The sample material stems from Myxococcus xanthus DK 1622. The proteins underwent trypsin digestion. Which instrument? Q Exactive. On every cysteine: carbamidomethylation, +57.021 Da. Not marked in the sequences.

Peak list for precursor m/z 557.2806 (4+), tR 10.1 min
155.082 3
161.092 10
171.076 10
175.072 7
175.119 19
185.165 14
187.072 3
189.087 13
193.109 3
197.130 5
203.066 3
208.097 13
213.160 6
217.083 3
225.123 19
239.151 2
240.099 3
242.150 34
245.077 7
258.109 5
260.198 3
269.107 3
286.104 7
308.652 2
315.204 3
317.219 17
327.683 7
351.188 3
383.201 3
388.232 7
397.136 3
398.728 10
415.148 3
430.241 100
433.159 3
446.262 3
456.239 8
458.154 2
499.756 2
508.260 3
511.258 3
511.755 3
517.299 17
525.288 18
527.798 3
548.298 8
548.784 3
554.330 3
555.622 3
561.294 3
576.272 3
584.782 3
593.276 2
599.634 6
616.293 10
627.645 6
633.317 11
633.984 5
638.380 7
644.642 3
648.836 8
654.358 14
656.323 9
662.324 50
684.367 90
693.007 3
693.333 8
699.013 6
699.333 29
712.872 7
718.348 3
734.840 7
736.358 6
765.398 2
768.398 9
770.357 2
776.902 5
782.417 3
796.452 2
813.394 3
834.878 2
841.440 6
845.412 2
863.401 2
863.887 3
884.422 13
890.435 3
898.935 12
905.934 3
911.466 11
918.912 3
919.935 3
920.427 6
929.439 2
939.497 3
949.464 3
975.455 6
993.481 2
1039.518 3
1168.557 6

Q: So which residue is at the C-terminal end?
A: Lysine, i.e. K.

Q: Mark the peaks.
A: 260.198 [y2 +LK] | 317.219 [y3 +G] | 446.262 [y4 +E] | 517.299 [y5 +A] | 654.358 [y6 +H] | 327.683 [y6^2+] | 782.417 [y7 +Q] | 911.466 [y8 +E] | 456.239 [y8^2+] | 1039.518 [y9 +Q] | 1168.557 [y10 +E] | 584.782 [y10^2+] | 648.836 [y11^2+ +K] | 712.872 [y12^2+ +K] | 776.902 [y13^2+ +Q] | 841.440 [y14^2+ +E] | 561.294 [y14^3+] | 898.935 [y15^2+ +D] | 599.634 [y15^3+] | 949.464 [y16^2+ +T] | 633.317 [y16^3+] | 662.324 [y17^3+ +S] | 242.150 [b2 +LQ] | 765.398 [y7-NH3] | 383.201 [y7-NH3^2+] | 511.258 [y9-H2O^2+] | 511.755 [y9-NH3^2+] | 576.272 [y10-NH3^2+] | 768.398 [y13-NH3^2+] | 890.435 [y15-NH3^2+] | 225.123 [b2-NH3] | 975.455 [b17-NH3^2+] | 240.099 [AEG-H2O internal] | 258.109 [AEG internal] | 433.159 [STDE internal]

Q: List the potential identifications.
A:
* LQSTDEQKKEQEQHAEGLK (99%)